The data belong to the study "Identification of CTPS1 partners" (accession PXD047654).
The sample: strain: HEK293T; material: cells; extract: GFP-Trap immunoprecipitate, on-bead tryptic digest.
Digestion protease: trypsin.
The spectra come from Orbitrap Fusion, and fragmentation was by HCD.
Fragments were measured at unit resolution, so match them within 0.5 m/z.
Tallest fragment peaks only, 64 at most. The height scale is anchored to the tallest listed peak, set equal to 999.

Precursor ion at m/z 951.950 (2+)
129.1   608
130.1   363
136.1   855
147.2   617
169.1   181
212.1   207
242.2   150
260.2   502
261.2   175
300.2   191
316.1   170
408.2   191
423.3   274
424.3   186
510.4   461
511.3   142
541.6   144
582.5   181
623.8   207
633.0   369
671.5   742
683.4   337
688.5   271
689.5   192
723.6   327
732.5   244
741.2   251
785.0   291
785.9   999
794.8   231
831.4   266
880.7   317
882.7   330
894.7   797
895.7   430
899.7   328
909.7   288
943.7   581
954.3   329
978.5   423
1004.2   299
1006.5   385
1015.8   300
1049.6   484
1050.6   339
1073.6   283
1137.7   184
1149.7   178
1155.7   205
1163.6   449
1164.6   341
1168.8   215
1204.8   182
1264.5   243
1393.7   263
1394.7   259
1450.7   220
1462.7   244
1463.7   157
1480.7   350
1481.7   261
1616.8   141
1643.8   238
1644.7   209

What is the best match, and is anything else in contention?
DAEMDRIFANTESYLK (confidence 99%)

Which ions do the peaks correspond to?
129.1 y1-H2O+
136.1 imm(Y)
147.2 y1+
169.1 b2-H2O+
242.2 y2-H2O+
260.2 y2+
316.1 b3+
423.3 y3+
510.4 y4+
511.3 y4+ 13C
582.5 b10++
633.0 b11++
671.5 y11++
794.8 y13++
831.4 b7+
894.7 y15++
978.5 b8+
1049.6 b9+
1050.6 b9+ 13C
1163.6 b10+
1164.6 b10+ 13C
1264.5 b11+
1393.7 b12+
1394.7 b12+ 13C
1462.7 b13-H2O+
1463.7 b13-H2O+ 13C
1480.7 b13+
1481.7 b13+ 13C
1643.8 b14+
1644.7 b14+ 13C

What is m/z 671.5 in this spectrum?
m/z 671.5, ion y11++, the last 11 residues (RIFANTESYLK), charge 2+.

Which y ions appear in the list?
y1, y2, y3, y4, y11, y13 and y15.

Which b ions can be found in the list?
b3, b7, b8, b9, b10, b11, b12, b13 and b14.

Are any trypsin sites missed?
1: after R6.